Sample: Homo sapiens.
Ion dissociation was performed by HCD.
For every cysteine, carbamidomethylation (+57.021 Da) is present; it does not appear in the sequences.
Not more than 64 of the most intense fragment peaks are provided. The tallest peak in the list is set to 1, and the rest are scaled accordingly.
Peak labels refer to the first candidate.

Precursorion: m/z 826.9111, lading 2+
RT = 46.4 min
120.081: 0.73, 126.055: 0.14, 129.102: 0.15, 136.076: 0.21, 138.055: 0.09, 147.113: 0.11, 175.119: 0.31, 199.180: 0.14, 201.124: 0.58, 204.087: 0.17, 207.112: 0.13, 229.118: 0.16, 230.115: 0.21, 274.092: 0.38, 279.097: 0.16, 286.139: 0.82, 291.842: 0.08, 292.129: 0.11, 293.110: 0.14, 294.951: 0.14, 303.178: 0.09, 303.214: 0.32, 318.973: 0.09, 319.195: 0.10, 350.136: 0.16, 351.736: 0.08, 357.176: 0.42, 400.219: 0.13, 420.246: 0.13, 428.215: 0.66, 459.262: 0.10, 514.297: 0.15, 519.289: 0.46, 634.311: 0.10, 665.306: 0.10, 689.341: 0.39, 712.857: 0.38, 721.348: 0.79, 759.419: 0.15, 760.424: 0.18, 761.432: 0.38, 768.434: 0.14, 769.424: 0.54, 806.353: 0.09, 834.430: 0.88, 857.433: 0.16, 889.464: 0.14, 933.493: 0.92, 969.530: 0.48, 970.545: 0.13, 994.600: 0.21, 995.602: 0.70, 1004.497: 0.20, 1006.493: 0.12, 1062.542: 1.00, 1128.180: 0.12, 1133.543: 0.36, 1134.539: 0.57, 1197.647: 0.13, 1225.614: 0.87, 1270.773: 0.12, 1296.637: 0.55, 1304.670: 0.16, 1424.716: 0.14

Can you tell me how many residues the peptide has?
Its length is 15 residues.

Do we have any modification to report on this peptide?
No, none to report.

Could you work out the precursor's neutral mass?
1651.808 Da [(m/z − 1.00728) × 2].

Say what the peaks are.
y1+ = 175.12 | y2+ = 303.21 | y4+ = 519.29 | y5+ = 634.31 | y6+ = 721.35 | y7+ = 834.43 | y8+ = 933.49 | y9+ = 1062.54 | y10+ = 1225.61 | y11+ = 1296.64 | y13+ = 1424.72 | y13++ = 712.86 | b2+ = 229.12 | b3+ = 286.14 | b4+ = 357.18 | b5+ = 428.22 | b11+ = 1134.54 | a2+ = 201.12 | a5+ = 400.22 | immonium Y = 136.08

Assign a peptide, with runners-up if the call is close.
DLGAAYEVLSDSEKR (99%)

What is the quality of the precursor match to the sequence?
theoretical_mz=826.9099; error=+1.4 ppm.

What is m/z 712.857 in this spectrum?
m/z 712.857 corresponds to y13++, i.e. the last 13 residues (GAAYEVLSDSEKR), charge 2+.

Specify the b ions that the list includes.
b2, b3, b4, b5 and b11.